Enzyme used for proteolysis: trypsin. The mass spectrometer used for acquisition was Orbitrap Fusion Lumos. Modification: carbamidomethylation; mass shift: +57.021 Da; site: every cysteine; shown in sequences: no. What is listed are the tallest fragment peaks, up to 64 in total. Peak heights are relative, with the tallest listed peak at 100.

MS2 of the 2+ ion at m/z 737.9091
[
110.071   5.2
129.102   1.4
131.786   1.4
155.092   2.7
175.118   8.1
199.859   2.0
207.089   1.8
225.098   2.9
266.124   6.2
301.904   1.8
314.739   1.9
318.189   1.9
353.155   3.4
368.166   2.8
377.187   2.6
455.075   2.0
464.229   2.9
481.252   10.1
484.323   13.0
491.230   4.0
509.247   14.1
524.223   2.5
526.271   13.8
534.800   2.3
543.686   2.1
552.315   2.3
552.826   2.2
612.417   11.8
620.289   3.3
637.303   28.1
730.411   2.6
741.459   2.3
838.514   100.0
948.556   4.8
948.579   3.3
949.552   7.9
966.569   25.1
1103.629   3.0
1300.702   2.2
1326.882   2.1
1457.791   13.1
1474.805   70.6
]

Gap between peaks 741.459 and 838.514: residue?
The observed gap, 97.055, agrees with the residue mass of proline (P), 97.053.

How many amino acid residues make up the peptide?
It has 13 residues.

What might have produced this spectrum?
LGNSHQPEKPLVR [0.99]

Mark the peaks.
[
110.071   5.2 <imm. H>
129.102   1.4 <unknown>
131.786   1.4 <unknown>
155.092   2.7 <unknown>
175.118   8.1 <y1>
199.859   2.0 <unknown>
207.089   1.8 <int SH-H2O>
225.098   2.9 <int SH>
266.124   6.2 <int HQ>
301.904   1.8 <unknown>
314.739   1.9 <unknown>
318.189   1.9 <unknown>
353.155   3.4 <int SHQ>
368.166   2.8 <unknown>
377.187   2.6 <unknown>
455.075   2.0 <unknown>
464.229   2.9 <unknown>
481.252   10.1 <a5>
484.323   13.0 <y4>
491.230   4.0 <b5-H2O>
509.247   14.1 <b5>
524.223   2.5 <unknown>
526.271   13.8 <unknown>
534.800   2.3 <unknown>
543.686   2.1 <unknown>
552.315   2.3 <y9^2+>
552.826   2.2 <unknown>
612.417   11.8 <y5>
620.289   3.3 <unknown>
637.303   28.1 <b6>
730.411   2.6 <unknown>
741.459   2.3 <y6>
838.514   100.0 <y7>
948.556   4.8 <y8-H2O>
948.579   3.3 <unknown>
949.552   7.9 <y8-NH3>
966.569   25.1 <y8>
1103.629   3.0 <y9>
1300.702   2.2 <b12>
1326.882   2.1 <unknown>
1457.791   13.1 <unknown>
1474.805   70.6 <p>
]

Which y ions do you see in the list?
y1, y4, y5, y6, y7, y8 and y9.

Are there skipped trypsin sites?
No missed sites.

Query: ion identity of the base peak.
The peak at m/z 838.514 is y7: the last 7 residues (PEKPLVR), charge 1+.